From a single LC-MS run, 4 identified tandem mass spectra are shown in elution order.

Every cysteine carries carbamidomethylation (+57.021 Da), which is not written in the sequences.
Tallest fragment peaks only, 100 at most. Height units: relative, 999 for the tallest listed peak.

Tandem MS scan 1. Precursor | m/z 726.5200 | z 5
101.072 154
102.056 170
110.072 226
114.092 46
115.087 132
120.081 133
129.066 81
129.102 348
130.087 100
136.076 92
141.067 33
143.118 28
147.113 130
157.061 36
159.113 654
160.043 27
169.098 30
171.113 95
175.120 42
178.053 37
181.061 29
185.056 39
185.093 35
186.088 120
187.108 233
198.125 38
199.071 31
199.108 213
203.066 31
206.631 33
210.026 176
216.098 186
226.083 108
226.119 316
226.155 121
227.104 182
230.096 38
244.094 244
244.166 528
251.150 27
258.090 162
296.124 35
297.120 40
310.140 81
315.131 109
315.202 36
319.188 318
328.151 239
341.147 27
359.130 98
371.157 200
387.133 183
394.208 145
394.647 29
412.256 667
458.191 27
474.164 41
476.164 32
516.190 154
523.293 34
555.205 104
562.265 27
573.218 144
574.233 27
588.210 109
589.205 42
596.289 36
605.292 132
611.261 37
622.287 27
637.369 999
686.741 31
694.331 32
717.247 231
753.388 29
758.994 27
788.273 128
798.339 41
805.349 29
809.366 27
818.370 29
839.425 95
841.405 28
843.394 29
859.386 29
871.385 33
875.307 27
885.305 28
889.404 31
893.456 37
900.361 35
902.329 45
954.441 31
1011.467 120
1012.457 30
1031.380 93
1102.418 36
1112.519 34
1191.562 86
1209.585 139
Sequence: SVPCESNEANEANEANKTM(ox)PETPTGDSDPQPAPK
Estimated confidence: probable, 90%
Precursor mass error: +1.6 ppm
Share of listed intensity explained: 60%
Bonds covered: 10 of 33
Protein match: Sperm protein associated with the nucleus on the X chromosome B1 (SPANXB1, Q9NS25)
Position in protein: 13-46
Precursor neutral mass: 3627.564 Da
Order not fixed by the main ion series: S1-V2, P3-T22, G25-D26, S27-D28, P29-Q30
Fragment ions: y1 at 147.113 | y2 at 244.166 | y3 at 315.202 | y4 at 412.256 | y4^2+ at 206.631 | y6 at 637.369 | y6^2+ at 319.188 | y8 at 839.425 | y10 at 1011.467 | y11 at 1112.519 | y12 at 1209.585 | y12^2+ at 605.292 | b2 at 187.108 | y1-H2O at 129.102 | y1-NH3 at 130.087 | y2-H2O at 226.155 | y5-NH3 at 523.293 | y12-H2O at 1191.562 | y12-H2O^2+ at 596.289 | b2-H2O at 169.098 | a2 at 159.113 | internal NEA-H2O at 297.120 | internal PET-H2O at 310.140 | internal NEA at 315.131 | internal PET at 328.151 | internal DPQ at 341.147 | internal PTGD at 371.157 | internal PCE at 387.133 | internal PQPA at 394.208 | internal PTGDS at 458.191 | internal PCES at 474.164 | internal PTGDSD at 573.218 | internal PCESN at 588.210 | internal PCESNE at 717.247 | Imm-Q at 101.072 | Imm-E at 102.056

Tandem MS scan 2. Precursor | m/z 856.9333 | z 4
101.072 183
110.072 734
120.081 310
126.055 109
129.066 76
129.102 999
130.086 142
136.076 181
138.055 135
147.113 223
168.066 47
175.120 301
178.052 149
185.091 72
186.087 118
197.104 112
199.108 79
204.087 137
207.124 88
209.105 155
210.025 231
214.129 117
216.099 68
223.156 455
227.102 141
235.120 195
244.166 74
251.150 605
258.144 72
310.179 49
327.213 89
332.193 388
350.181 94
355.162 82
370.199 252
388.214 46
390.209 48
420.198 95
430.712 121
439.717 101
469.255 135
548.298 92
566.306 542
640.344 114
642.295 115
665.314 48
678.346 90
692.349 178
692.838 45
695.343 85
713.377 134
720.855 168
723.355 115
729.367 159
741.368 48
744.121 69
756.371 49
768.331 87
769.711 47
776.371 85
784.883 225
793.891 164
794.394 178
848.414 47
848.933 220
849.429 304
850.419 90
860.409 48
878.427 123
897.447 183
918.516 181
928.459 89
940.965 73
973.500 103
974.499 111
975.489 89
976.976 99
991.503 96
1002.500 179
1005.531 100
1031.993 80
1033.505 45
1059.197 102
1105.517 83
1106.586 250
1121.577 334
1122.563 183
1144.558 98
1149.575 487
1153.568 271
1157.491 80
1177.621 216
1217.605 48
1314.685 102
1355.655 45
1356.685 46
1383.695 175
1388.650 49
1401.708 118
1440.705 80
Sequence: HLHAFANSLKPEQASPSAHSHATSPLEEFKR
Estimated confidence: secure, 99%
Precursor mass error: -0.9 ppm
Share of listed intensity explained: 42%
Bonds covered: 15 of 30
Protein match: Sphingomyelin phosphodiesterase 4 (SMPD4, Q9NXE4)
Position in protein: 375-405
Precursor neutral mass: 3423.704 Da
Order not fixed by the main ion series: H1-L2, A4-S8, P11-A14, S17-H19, P25-K30
Fragment ions: y1 at 175.120 | y7 at 918.516 | y8 at 1005.531 | y9 at 1106.586 | y10 at 1177.621 | y11 at 1314.685 | y12 at 1401.708 | y15^2+ at 848.933 | y16^2+ at 897.447 | y17^2+ at 940.965 | y21^2+ at 1153.568 | y22^2+ at 1217.605 | y29^4+ at 794.394 | b2 at 251.150 | b3 at 388.214 | b8 at 878.427 | b8^2+ at 439.717 | b9 at 991.503 | y12-H2O at 1383.695 | y12-H2O^2+ at 692.349 | y12-NH3^2+ at 692.838 | y19-NH3^2+ at 1031.993 | y21-H2O^2+ at 1144.558 | b3-H2O at 370.199 | b8-H2O at 860.409 | b8-H2O^2+ at 430.712 | b9-H2O at 973.500 | b9-NH3 at 974.499 | a2 at 223.156 | internal PEQ at 355.162 | internal LHAF at 469.255 | Imm-Q at 101.072 | Imm-H at 110.072 | Imm-F at 120.081 | y15^2+ 13C at 849.429

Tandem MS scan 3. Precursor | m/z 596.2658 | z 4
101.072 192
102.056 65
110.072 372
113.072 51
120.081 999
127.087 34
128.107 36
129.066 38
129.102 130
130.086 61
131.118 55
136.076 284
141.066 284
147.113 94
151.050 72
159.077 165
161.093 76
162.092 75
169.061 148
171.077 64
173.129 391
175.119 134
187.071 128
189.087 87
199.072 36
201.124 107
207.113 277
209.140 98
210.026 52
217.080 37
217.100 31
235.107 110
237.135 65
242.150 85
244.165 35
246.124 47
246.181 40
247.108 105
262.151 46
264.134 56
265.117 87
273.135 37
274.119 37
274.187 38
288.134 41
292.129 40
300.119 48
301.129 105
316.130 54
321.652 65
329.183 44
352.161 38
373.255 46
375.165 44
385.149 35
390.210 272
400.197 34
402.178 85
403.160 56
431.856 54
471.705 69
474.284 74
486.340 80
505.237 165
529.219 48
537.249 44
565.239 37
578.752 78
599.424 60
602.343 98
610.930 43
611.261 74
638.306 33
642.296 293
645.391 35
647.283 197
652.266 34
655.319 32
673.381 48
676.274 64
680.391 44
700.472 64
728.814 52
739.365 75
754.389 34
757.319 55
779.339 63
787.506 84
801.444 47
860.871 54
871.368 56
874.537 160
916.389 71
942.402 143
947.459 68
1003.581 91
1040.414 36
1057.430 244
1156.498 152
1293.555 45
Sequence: (ac)-GSFSIQYTYHVDANDHDQSR
Estimated confidence: secure, 99%
Precursor mass error: +1.4 ppm
Share of listed intensity explained: 67%
Bonds covered: 15 of 19
Protein match: Semenogelin-1 (SEMG1, P04279)
Position in protein: 61-80
Precursor neutral mass: 2381.034 Da
Order not fixed by the main ion series: G1-S2, F3-Q6
Fragment ions: y1 at 175.119 | y2 at 262.151 | y3 at 390.210 | y4 at 505.237 | y5 at 642.296 | y5^2+ at 321.652 | y6 at 757.319 | y7 at 871.368 | y8 at 942.402 | y8^2+ at 471.705 | y9 at 1057.430 | y9^2+ at 529.219 | y10 at 1156.498 | y10^2+ at 578.752 | y11 at 1293.555 | y11^2+ at 647.283 | y11^3+ at 431.856 | y12^2+ at 728.814 | y13^2+ at 779.339 | y14^2+ at 860.871 | b2 at 187.071 | y15-NH3^2+ at 916.389 | b2-H2O at 169.061 | b3-H2O at 316.130 | b4-H2O at 403.160 | a2 at 159.077 | internal SI-CO at 173.129 | internal SI at 201.124 | internal SF-CO at 207.113 | internal HV-CO at 209.140 | internal SF at 235.107 | internal HV at 237.135 | internal IQ at 242.150 | internal YT-H2O at 247.108 | internal QY-CO at 264.134 | internal YT at 265.117 | internal YH-CO at 273.135 | internal QY at 292.129 | internal YH at 301.129 | internal SIQ at 329.183 | internal HVD at 352.161 | internal YHV at 400.197 | internal TYH at 402.178 | internal YTYH at 565.239 | Imm-Q at 101.072 | Imm-H at 110.072 | Imm-F at 120.081 | Imm-Y at 136.076

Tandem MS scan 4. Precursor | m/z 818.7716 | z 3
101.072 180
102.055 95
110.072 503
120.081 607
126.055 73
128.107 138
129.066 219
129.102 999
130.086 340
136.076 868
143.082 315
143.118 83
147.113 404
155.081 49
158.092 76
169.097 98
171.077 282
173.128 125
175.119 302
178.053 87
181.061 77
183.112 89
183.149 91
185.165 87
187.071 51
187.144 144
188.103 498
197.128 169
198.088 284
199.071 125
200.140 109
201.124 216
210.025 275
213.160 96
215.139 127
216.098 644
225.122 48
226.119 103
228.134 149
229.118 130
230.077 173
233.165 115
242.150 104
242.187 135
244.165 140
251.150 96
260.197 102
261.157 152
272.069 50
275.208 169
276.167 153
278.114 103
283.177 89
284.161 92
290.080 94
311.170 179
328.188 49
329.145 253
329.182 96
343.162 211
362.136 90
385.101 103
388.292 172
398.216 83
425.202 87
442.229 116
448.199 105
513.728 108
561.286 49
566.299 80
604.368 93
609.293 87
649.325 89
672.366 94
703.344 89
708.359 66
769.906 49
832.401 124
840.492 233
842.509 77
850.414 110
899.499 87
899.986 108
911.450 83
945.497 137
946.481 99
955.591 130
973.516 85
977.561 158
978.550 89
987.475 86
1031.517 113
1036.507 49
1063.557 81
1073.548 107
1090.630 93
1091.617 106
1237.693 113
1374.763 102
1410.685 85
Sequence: NTLNDVLFYHFLHHVTDLKK
Estimated confidence: secure, 99%
Precursor mass error: +3.0 ppm
Share of listed intensity explained: 49%
Bonds covered: 12 of 19
Protein match: EF-hand calcium-binding domain-containing protein 9 (EFCAB9, A8MZ26)
Position in protein: 42-61
Precursor neutral mass: 2453.293 Da
Order not fixed by the main ion series: N1-T2, N4-V6, L7-Y9, H14-V15, T16-D17
Fragment ions: y1 at 147.113 | y2 at 275.208 | y3 at 388.292 | y5 at 604.368 | y7 at 840.492 | y8 at 977.561 | y9 at 1090.630 | y10 at 1237.693 | y11 at 1374.763 | y14^2+ at 899.499 | y17^2+ at 1063.557 | b2 at 216.098 | b3 at 329.182 | b10^2+ at 609.293 | y1-H2O at 129.102 | y1-NH3 at 130.086 | b2-H2O at 198.088 | b2-NH3 at 199.071 | b3-H2O at 311.170 | a2 at 188.103 | internal DVL at 328.188 | internal NDV at 329.145 | internal LND at 343.162 | internal HFL at 398.216 | internal LNDV at 442.229 | internal FYH at 448.199 | internal LFYH at 561.286 | Imm-H at 110.072 | Imm-F at 120.081 | Imm-Y at 136.076

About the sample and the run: The analysed material came from Homo sapiens. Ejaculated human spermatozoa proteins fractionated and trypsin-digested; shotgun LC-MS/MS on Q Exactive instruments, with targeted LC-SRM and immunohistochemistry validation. Recorded for this sample: material: ejaculated spermatozoa. Digest: trypsin. Fragmentation = HCD.